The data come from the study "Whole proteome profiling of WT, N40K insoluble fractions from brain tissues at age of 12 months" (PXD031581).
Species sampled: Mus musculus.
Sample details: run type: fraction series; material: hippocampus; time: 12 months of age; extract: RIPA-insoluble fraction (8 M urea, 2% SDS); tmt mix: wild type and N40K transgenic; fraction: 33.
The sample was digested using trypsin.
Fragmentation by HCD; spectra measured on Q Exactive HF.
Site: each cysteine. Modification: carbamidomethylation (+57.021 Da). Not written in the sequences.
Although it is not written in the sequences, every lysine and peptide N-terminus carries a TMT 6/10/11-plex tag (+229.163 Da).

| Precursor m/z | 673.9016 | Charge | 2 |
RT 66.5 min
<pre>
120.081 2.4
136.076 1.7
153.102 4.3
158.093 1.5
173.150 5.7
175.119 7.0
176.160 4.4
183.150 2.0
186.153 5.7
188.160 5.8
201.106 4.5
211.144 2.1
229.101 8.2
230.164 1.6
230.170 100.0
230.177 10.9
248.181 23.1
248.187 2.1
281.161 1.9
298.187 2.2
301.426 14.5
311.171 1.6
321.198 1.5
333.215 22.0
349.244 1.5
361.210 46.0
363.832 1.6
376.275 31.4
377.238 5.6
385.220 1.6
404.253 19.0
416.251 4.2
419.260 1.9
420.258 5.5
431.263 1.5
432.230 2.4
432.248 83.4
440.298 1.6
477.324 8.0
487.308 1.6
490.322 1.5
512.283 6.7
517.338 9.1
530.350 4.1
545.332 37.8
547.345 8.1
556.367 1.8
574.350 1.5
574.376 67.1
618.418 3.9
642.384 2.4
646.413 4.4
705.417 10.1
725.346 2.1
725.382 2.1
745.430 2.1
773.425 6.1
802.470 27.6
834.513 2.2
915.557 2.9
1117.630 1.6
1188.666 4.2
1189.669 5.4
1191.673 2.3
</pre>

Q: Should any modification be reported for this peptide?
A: The answer is no.

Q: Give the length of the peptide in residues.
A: The peptide is 8 residues long.

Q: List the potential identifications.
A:
1) MALPMPTK - 0.99

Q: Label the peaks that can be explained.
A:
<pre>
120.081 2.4 [?]
136.076 1.7 [?]
153.102 4.3 [?]
158.093 1.5 [?]
173.150 5.7 [?]
175.119 7.0 [?]
176.160 4.4 [?]
183.150 2.0 [internal LP-CO]
186.153 5.7 [?]
188.160 5.8 [?]
201.106 4.5 [internal PM-CO]
211.144 2.1 [internal LP]
229.101 8.2 [internal PM]
230.164 1.6 [?]
230.170 100.0 [whole tag]
230.177 10.9 [?]
248.181 23.1 [?]
248.187 2.1 [?]
281.161 1.9 [?]
298.187 2.2 [?]
301.426 14.5 [?]
311.171 1.6 [?]
321.198 1.5 [?]
333.215 22.0 [a1]
349.244 1.5 [?]
361.210 46.0 [b1]
363.832 1.6 [?]
376.275 31.4 [y1]
377.238 5.6 [?]
385.220 1.6 [?]
404.253 19.0 [a2]
416.251 4.2 [?]
419.260 1.9 [?]
420.258 5.5 [?]
431.263 1.5 [?]
432.230 2.4 [?]
432.248 83.4 [b2]
440.298 1.6 [?]
477.324 8.0 [y2]
487.308 1.6 [?]
490.322 1.5 [?]
512.283 6.7 [?]
517.338 9.1 [a3]
530.350 4.1 [?]
545.332 37.8 [b3]
547.345 8.1 [?]
556.367 1.8 [y3-H2O]
574.350 1.5 [?]
574.376 67.1 [y3]
618.418 3.9 [?]
642.384 2.4 [b4]
646.413 4.4 [?]
705.417 10.1 [y4]
725.346 2.1 [?]
725.382 2.1 [?]
745.430 2.1 [a5]
773.425 6.1 [b5]
802.470 27.6 [y5]
834.513 2.2 [?]
915.557 2.9 [y6]
1117.630 1.6 [?]
1188.666 4.2 [?]
1189.669 5.4 [?]
1191.673 2.3 [?]
</pre>

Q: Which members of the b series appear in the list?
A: b1, b2, b3, b4 and b5.

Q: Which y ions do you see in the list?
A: y1, y2, y3, y4, y5 and y6.